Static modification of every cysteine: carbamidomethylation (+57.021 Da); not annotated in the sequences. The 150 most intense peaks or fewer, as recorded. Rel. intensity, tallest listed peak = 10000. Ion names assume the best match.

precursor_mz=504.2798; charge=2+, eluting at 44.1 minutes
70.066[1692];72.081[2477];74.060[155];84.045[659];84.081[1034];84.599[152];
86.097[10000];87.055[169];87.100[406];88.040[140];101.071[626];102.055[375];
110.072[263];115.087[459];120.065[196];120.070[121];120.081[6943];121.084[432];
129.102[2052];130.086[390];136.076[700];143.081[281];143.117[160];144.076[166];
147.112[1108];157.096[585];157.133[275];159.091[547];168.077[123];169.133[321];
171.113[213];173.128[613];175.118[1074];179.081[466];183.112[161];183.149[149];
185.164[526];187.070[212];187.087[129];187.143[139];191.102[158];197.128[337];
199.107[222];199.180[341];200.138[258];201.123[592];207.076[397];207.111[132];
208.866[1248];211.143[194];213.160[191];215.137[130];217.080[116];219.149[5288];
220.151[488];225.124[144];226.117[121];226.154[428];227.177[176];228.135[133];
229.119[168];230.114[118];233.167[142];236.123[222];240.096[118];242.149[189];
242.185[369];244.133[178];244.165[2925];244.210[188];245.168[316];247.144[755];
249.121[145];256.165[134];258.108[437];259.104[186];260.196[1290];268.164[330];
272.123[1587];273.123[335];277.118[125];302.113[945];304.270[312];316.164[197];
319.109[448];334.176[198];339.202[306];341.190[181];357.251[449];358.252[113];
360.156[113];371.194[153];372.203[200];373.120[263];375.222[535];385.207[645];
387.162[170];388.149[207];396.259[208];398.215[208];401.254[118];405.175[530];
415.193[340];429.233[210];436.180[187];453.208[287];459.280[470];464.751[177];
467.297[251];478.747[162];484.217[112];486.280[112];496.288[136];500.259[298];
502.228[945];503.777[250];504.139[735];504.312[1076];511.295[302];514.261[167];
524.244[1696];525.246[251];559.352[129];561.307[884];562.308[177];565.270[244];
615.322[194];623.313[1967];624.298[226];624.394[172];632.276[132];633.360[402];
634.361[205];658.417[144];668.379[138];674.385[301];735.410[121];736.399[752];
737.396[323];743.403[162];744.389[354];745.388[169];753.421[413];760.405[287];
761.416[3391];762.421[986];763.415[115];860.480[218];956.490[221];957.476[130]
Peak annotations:
immonium V 72.081
immonium K-NH3 84.081
immonium L/I 86.097
immonium L/I iso1 87.100
immonium D 88.040
immonium F 120.081
immonium F iso1 121.084
y1-H2O 129.102
y1-NH3 130.086
y1 147.112
immonium W 159.091
internal SL-CO 173.128
internal SL-H2O 183.112
internal SL 201.123
a2 219.149
a2 iso1 220.151
internal DL 229.119
y2-H2O 242.185
b2 247.144
y2 260.196
internal WD 302.113
b3-H2O 316.164
b3 334.176
y6-H2O++ 372.203
y3 375.222
internal LWD 415.193
internal SLWD 502.228
y4 561.307
y4 iso1 562.308
b5-H2O 615.322
y5 674.385
y6-H2O 743.403
y6-NH3 744.389
y6-NH3 iso1 745.388
y6 761.416
y6 iso1 762.421
y7 860.480
Peptide call: FVSLWDLK
Conf.: 99%
Modifications: none
Explained intensity: 53%
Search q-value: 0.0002
Source protein: RbAp46 (TGGT1_247250, S7V0Y8)
Taxon: Toxoplasma gondii
Neutral mass: 1006.545 Da

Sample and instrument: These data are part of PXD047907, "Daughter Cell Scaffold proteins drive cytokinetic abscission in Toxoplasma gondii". The analysed material came from Toxoplasma gondii GT1. Conditions of this sample: material: tachyzoites. For digestion, trypsin was used. MS/MS acquired on Q Exactive.